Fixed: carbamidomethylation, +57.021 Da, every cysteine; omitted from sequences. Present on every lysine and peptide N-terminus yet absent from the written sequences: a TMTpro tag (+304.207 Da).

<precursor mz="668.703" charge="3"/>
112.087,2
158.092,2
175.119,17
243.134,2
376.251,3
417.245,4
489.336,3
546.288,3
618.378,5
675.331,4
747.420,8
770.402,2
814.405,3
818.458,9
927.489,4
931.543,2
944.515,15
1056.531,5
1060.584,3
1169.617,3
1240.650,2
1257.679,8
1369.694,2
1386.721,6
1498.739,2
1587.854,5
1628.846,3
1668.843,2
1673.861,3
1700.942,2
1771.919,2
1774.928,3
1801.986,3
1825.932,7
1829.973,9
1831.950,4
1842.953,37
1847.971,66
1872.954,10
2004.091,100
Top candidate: ALEEALEIREELER
Conf.: very high
Molecular formula: C80[13C]7H147N21[15N]2O30 | Calculated monoisotopic mass: 2003.0860 Da | Explained intensity: 63% | Source protein: Myosin-10-like isoform X1 (LOC103062396, A0A9F5IRA6) | Species: Python bivittatus | Precursor neutral mass: 2003.087 Da | Residues the ladder does not order: I8-R9
Annotated peaks: 2004.091 p, 175.119 y1, 944.515 y7, 818.458 b5, 1829.973 b13, 1257.679 y10, 747.420 b4, 1386.721 y11, 618.378 b3, 1587.854 b11, 1056.531 y8-NH3, 927.489 y7-NH3, 417.245 y3, 675.331 y5, 1060.584 b7, 1628.846 y13, 1801.986 a13, 489.336 b2, 1169.617 y9-NH3, 814.405 y6-NH3, 546.288 y4, 376.251 b1, 931.543 b6, 1240.650 y10-NH3, 1700.942 b12, 1498.739 y12-NH3, 1369.694 y11-NH3, 158.092 y1-NH3, 112.087 imm R-NH3

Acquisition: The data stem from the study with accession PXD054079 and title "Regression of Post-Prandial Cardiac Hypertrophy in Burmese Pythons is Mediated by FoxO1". The biological source of the sample is Python bivittatus. The sample: material: heart ventricle tissue; mixed: pooled feeding timepoints (TMT multiplex). The protease used was trypsin. The mass spectrometer used for acquisition was Q Exactive HF-X. Note that fragments of known charge are reported as if singly charged.